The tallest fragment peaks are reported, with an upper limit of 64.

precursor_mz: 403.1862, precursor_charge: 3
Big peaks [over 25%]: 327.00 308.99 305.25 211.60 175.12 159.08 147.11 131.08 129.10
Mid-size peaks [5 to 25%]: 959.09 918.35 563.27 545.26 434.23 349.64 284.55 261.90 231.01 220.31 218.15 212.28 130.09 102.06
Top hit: SAKNEDEESAK
Reliability: near certain
Modifications: none
Chemical formula: C47H78N14O23
Calculated monoisotopic mass: 1206.5364 Da
Matched intensity: 54%
Backbone bonds with an ion: 5 of 10
Species: Bacillus subtilis
Observed mass: 1206.537 Da
Fragment ions: 102.06 = immonium E; 129.10 = y1-H2O; 130.09 = y1-NH3; 131.08 = a2; 147.11 = y1; 159.08 = b2; 218.15 = y2; 434.23 = y4; 545.26 = y5-H2O; 563.27 = y5

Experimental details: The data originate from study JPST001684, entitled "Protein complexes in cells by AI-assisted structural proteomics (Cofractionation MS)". Biological source: Bacillus subtilis subsp. subtilis str. 168. Protease for the digest: trypsin. Data acquired on Q Exactive.